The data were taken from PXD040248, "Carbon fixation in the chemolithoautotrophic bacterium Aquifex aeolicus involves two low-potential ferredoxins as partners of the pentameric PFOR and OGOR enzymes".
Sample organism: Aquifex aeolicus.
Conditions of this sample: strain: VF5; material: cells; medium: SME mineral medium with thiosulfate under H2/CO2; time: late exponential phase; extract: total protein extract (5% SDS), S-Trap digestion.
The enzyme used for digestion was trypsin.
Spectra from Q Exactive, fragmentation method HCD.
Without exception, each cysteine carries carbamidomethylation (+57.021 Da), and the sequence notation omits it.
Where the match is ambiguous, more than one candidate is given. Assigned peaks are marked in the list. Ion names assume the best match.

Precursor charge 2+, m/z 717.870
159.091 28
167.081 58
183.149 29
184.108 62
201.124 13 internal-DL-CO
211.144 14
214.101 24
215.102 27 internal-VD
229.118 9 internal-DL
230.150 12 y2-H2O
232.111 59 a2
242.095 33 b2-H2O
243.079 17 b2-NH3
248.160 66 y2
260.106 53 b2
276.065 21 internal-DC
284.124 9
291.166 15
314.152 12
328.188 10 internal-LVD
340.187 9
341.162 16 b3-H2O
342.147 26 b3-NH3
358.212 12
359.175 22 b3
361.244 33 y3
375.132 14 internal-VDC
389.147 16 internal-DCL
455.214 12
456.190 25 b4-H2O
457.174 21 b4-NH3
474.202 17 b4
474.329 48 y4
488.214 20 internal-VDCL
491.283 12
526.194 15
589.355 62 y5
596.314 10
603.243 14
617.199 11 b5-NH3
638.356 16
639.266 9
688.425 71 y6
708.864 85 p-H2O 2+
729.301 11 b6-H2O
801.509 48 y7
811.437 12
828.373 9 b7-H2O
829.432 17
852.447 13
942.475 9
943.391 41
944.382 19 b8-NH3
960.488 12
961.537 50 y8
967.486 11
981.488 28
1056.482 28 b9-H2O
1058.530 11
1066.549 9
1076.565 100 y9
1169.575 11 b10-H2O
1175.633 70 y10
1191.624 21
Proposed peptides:
1. QMVDCLVDLLTK - 99%
Modifications: only the fixed ones
From protein: Periplasmic serine protease (aq_814, O66996)
Species: Aquifex aeolicus
Order taken from the database: Q1-M2, T11-K12